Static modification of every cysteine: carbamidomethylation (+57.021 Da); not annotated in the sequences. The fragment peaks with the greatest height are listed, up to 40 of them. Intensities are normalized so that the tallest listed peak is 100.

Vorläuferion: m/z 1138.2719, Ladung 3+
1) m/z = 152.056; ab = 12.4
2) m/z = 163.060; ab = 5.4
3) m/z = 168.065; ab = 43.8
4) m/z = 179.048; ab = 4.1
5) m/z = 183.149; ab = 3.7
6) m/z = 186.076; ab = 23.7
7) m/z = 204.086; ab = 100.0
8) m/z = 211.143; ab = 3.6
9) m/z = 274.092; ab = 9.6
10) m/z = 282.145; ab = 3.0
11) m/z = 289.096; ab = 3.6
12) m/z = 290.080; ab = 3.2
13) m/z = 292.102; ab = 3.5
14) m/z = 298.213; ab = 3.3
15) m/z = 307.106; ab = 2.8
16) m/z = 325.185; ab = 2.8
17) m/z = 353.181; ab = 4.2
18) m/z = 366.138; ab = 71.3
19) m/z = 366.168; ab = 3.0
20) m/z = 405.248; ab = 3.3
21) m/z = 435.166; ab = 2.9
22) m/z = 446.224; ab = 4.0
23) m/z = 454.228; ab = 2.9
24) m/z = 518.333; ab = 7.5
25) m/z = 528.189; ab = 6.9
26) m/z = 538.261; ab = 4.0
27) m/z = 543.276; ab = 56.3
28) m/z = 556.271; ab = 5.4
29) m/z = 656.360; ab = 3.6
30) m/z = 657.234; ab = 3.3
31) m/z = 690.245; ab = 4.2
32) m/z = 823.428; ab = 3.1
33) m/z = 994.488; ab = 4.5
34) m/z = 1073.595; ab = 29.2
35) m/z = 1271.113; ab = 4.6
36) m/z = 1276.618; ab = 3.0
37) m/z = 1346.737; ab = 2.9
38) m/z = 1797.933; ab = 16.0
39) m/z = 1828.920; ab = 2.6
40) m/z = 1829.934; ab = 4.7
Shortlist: {"ASPATQPPPLLPPSATGPDATVGGPAPTPLLPPSATA": "weak"}
Observed mass: 3411.794 Da
Identified fragments:
282.145 internal-PPS
353.181 internal-PPSA
405.248 internal-PPPL
446.224 y5
454.228 internal-PPSAT
518.333 internal-PPPLL
538.261 b6-H2O
543.276 y6
556.271 b6
656.360 y7
1073.595 b11
1346.737 y15

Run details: Proteolysis: trypsin. The fragmentation method was HCD.